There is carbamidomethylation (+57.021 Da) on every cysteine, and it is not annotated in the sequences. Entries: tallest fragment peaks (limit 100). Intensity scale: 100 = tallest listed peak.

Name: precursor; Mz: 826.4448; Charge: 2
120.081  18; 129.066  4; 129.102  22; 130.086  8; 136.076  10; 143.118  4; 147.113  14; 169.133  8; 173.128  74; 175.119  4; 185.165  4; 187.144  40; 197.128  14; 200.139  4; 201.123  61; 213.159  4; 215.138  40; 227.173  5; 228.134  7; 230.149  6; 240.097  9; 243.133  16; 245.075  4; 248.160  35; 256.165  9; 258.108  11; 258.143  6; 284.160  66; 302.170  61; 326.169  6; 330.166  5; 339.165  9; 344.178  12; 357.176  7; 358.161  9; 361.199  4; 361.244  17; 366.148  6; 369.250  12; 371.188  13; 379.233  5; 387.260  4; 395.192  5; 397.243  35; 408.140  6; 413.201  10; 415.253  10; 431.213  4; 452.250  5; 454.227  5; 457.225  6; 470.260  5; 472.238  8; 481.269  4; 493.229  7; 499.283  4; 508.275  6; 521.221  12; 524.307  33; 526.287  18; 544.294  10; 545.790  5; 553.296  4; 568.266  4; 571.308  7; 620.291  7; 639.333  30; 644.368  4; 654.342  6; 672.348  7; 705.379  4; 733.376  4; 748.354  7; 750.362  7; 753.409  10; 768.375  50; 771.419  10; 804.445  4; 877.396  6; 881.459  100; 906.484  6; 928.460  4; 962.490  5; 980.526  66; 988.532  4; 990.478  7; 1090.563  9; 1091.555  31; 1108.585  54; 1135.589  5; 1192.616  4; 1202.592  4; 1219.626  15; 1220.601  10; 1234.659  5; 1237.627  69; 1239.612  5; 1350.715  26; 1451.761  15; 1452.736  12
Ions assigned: 881.459 (y7); 173.128 (a2); 1237.627 (y10); 284.160 (b3-H2O); 980.526 (y8); 302.170 (b3); 201.123 (b2); 1108.585 (y9); 768.375 (y6); 187.144 (int. LT-CO); 215.138 (int. LT); 397.243 (b4-H2O); 248.160 (y2); 524.307 (y4); 1091.555 (y9-NH3); 639.333 (y5); 1350.715 (y11); 129.102 (y1-H2O); 526.287 (b5-H2O); 361.244 (y3); 243.133 (int. LE); 1219.626 (y10-H2O); 1451.761 (y12); 197.128 (int. LT-H2O); 147.113 (y1); 371.188 (int. LEQ); 521.221 (int. IEDY); 344.178 (int. TLE); 258.108 (int. EQ); 544.294 (b5); 1220.601 (y10-NH3); 415.253 (b4); 136.076 (immonium Y); 771.419 (b7); 753.409 (b7-H2O); 339.165 (int. EQV-H2O); 240.097 (int. EQ-H2O); 358.161 (int. IED); 130.086 (y1-NH3); 472.238 (int. TLEQ); 493.229 (int. DYIT); 750.362 (y6-H2O); 672.348 (b6); 228.134 (int. QV); 357.176 (int. EQV); 654.342 (b6-H2O); 326.169 (int. TLE-H2O); 457.225 (int. VIED); 230.149 (y2-H2O); 408.140 (int. EDY); 545.790 (y9-H2O^2); 470.260 (int. LEQV); 200.139 (int. QV-CO); 387.260 (a4); 185.165 (int. VI-CO); 245.075 (int. ED); 213.159 (int. VI)
Putative peptide: SLTLEQVIEDYITK - 99%
Modified residues: none
Chemical formula: C74H122N16O26
Mass error: +2.1 ppm
Cleavages seen: 12 of 13
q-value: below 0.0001
Protein: L,D-carboxypeptidase (BATR1942_04170, A0ABM5LV58)
Protein positions: 252-265
Species: Bacillus atrophaeus
Stretches of unproven order: S1-L2

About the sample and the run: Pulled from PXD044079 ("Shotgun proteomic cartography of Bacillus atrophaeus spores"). The biological source of the sample is Bacillus atrophaeus ATCC 9372. Enzyme used for proteolysis: trypsin. Instrument used: Q Exactive HF.